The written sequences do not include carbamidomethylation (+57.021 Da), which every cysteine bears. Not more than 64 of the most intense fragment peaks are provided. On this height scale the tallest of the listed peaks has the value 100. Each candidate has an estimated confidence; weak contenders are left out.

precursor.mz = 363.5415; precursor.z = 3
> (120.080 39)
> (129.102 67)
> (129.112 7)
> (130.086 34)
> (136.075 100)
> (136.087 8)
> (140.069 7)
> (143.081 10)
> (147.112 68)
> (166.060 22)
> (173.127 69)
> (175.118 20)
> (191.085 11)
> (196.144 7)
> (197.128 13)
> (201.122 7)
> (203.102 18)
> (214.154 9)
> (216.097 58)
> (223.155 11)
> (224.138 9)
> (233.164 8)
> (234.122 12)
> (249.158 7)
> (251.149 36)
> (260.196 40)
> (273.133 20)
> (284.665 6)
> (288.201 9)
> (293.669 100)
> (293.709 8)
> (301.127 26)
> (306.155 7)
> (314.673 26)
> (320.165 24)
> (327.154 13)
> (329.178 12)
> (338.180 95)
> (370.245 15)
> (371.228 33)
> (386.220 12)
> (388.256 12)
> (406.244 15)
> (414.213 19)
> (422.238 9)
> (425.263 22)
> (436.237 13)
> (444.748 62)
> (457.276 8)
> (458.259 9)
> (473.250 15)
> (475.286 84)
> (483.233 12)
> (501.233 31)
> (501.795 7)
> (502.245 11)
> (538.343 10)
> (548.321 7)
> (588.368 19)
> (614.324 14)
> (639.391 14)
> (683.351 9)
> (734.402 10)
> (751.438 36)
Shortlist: {"SIHYLSQIK": 0.99}
Formula: C50H81N13O14; Matched intensity: 65%; Measured neutral mass: 1087.603 Da; Residues whose order the peaks leave open: S1-I2
Identified fragments: 136.075 = Y immonium, 338.180 = b3+, 475.286 = y4+, 173.127 = a2+, 147.112 = y1+, 129.102 = y1-H2O+, 444.748 = y7++, 216.097 = int SQ, 260.196 = y2+, 751.438 = y6+, 251.149 = y6+++, 130.086 = y1-NH3+, 371.228 = y3-NH3+, 301.127 = int HY, 320.165 = b3-H2O+, 273.133 = int HY-CO, 588.368 = y5+, 414.213 = int IHY, 370.245 = y3-H2O+, 614.324 = b5+, 436.237 = y7-NH3++, 388.256 = y3+, 329.178 = int LSQ, 483.233 = b4-H2O+, 734.402 = y6-NH3+, 683.351 = b6-H2O+, 458.259 = y4-NH3+, 457.276 = y4-H2O+, 201.122 = b2+

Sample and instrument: The sample is from Caenorhabditis elegans. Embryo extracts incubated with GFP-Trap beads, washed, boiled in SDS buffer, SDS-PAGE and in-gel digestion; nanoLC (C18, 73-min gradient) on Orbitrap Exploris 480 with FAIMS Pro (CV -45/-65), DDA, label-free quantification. Sample details: material: embryos; treatment: heat stress (26 °C); extract: GFP-Trap immunoprecipitation. Digestion was done with trypsin. Instrument: Orbitrap Exploris 480, HCD.